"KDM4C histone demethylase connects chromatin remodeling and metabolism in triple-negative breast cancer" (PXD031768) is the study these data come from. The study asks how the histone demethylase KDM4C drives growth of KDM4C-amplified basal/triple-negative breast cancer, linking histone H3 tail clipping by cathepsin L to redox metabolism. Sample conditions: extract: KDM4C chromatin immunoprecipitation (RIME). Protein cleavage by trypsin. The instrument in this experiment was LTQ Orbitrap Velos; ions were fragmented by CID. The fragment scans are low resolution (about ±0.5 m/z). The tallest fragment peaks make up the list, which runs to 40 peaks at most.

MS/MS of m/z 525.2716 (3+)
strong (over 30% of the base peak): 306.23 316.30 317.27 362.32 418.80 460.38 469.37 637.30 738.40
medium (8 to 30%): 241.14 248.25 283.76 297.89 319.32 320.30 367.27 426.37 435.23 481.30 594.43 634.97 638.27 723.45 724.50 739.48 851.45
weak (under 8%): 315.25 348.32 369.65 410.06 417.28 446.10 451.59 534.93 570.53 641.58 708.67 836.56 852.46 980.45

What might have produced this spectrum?
#1 (+229.16)-HNLELTMAEMR [99%]

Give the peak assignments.
306.23 -> y(2), 435.23 -> y(3), 637.30 -> y(5), 319.32 -> y(5)²⁺, 738.40 -> y(6), 369.65 -> y(6)²⁺, 851.45 -> y(7), 426.37 -> y(7)²⁺, 980.45 -> y(8), 367.27 -> b(1), 481.30 -> b(2), 241.14 -> b(2)²⁺, 594.43 -> b(3), 297.89 -> b(3)²⁺, 723.45 -> b(4), 362.32 -> b(4)²⁺, 836.56 -> b(5), 418.80 -> b(5)²⁺, 469.37 -> b(6)²⁺, 534.93 -> b(7)²⁺, 570.53 -> b(8)²⁺, 634.97 -> b(9)²⁺, 460.38 -> b(6)-H2O²⁺, 638.27 -> y(5) isotope, 724.50 -> b(4) isotope, 739.48 -> y(6) isotope, 852.46 -> y(7) isotope

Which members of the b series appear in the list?
b1, b2, b3, b4, b5, b6, b7, b8 and b9.